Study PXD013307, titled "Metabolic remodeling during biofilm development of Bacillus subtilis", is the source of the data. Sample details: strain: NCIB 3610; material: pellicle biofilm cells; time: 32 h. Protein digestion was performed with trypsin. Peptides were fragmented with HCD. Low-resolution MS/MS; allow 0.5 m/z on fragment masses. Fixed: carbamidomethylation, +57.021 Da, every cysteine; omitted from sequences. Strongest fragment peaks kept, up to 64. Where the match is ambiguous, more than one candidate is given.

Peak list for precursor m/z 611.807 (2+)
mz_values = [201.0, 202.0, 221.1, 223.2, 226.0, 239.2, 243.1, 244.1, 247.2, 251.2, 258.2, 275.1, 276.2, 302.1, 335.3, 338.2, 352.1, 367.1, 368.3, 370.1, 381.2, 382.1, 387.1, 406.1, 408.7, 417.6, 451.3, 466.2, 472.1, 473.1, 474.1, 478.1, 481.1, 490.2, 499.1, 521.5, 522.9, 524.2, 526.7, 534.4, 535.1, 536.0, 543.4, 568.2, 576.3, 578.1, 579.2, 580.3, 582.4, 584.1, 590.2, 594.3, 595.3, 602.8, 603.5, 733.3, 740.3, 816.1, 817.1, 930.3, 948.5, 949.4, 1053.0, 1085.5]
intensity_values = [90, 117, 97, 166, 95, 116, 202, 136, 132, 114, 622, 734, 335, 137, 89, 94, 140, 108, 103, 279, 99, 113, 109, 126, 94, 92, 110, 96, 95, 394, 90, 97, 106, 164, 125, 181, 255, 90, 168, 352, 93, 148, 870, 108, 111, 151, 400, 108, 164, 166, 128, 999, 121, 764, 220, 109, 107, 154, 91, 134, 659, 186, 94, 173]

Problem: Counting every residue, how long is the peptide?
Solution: The peptide is 10 residues long.

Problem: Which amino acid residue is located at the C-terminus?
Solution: Lysine (K)

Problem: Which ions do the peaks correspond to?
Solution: 276.2 (y(2)); 490.2 (y(4)); 948.5 (y(8)); 1085.5 (y(9)); 543.4 (y(9) 2+); 275.1 (b(2)); 733.3 (b(6)); 258.2 (y(2)-H2O); 534.4 (y(9)-H2O 2+); 247.2 (a(2)); 602.8 (precursor-H2O 2+); 949.4 (y(8) iso1)

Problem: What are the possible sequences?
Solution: HHTVEETIEK 95%

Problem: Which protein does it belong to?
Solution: Oxygen-independent coproporphyrinogen-III oxidase-like protein HemZ (hemZ, Q796V8), residues 308 to 317.

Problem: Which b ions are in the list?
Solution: b2 and b6.

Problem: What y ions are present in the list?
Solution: y2, y4, y8 and y9.

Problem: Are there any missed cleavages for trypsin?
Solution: None present.